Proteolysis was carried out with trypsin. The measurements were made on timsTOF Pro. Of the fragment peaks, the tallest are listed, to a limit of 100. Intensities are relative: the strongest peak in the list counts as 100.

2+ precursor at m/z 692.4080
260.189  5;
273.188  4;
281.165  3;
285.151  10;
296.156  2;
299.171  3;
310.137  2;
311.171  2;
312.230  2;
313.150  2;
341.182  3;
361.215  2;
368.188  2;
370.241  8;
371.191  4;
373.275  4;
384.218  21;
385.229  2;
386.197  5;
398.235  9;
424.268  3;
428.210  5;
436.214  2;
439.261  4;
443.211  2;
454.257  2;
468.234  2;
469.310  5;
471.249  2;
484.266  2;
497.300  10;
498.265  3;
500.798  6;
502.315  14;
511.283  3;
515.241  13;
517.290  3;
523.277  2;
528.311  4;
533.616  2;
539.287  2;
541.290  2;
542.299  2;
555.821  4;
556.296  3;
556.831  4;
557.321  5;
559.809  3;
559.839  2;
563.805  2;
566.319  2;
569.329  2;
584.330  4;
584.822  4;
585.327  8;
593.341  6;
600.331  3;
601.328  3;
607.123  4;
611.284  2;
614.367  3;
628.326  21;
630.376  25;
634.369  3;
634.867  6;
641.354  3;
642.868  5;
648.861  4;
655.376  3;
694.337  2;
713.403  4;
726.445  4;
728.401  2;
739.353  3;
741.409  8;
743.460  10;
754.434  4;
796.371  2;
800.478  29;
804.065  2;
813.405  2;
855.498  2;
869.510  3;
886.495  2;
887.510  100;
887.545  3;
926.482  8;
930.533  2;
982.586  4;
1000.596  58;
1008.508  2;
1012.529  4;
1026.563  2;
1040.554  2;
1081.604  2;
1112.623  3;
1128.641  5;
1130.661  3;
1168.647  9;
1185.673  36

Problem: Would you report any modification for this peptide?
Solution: No reportable modification.

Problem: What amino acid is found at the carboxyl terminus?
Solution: Lysine, i.e. K.

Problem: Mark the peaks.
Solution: 260.189 y2, 373.275 y3, 502.315 y4, 630.376 y5, 743.460 y6, 800.478 y7, 887.510 y8, 1000.596 y9, 500.798 y9^2+, 1128.641 y10, 1185.673 y11, 593.341 y11^2+, 642.868 y12^2+, 384.218 b4, 497.300 b5, 584.330 b6, 641.354 b7, 754.434 b8, 869.510 y8-18, 982.586 y9-18, 555.821 y10-18^2+, 1168.647 y11-17, 584.822 y11-17^2+, 634.369 y12-17^2+, 566.319 b6-18, 469.310 a5, 726.445 a8, 285.151 internal VGQ, 386.197 internal GQIS, 398.235 internal VGQI, 428.210 internal GLQE, 484.266 internal LQEI

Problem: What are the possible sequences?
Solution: VVGQISGLQEILK
Confidence: secure, 99%